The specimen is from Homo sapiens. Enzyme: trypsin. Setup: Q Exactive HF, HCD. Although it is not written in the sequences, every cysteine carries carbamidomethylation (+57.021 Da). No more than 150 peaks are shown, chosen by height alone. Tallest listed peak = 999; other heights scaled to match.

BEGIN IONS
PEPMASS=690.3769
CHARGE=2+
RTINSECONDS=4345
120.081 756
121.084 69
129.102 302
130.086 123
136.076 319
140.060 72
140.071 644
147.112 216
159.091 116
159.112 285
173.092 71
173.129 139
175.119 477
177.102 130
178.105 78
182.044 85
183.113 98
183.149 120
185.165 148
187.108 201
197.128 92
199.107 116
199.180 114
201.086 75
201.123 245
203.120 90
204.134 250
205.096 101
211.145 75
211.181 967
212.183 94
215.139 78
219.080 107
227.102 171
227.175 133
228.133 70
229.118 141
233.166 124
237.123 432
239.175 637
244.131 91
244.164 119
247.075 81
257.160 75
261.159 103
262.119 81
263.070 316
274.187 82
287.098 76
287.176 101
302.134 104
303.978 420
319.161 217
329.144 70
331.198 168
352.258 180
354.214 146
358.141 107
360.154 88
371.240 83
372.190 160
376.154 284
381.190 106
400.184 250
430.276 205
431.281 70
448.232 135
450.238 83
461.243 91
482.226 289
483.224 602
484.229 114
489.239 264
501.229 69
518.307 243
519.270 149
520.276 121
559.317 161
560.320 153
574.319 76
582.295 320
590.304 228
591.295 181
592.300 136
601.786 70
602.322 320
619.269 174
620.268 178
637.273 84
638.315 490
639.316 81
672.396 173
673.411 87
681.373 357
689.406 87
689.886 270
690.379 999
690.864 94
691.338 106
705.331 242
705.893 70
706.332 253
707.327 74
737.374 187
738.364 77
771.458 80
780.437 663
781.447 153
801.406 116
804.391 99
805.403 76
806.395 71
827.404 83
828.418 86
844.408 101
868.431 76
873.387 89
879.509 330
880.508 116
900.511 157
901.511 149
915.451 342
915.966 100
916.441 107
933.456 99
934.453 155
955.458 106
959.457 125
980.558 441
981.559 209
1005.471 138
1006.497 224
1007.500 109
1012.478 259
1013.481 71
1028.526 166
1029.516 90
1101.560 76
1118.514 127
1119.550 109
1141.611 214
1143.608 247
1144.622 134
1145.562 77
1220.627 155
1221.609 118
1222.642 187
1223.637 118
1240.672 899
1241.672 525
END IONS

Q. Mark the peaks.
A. 120.081 -> immonium F, 121.084 -> immonium F isotope, 136.076 -> immonium Y, 140.071 -> b1, 175.119 -> y1, 237.123 -> b2, 257.160 -> y2-NH3, 274.187 -> y2, 354.214 -> y3-NH3, 371.240 -> y3, 372.190 -> a3, 400.184 -> b3, 461.243 -> int(PYTV), 483.224 -> b4-H2O, 484.229 -> b4-H2O isotope, 501.229 -> b4, 518.307 -> y4, 582.295 -> b5-H2O, 681.373 -> y5, 780.437 -> y6, 781.447 -> y6 isotope, 879.509 -> y7, 880.508 -> y7 isotope, 980.558 -> y8, 981.559 -> y8 isotope, 1143.608 -> y9, 1240.672 -> y10, 1241.672 -> y10 isotope

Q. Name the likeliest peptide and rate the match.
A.
  [Acetyl]-PPYTVVYFPVR (very high, 99%)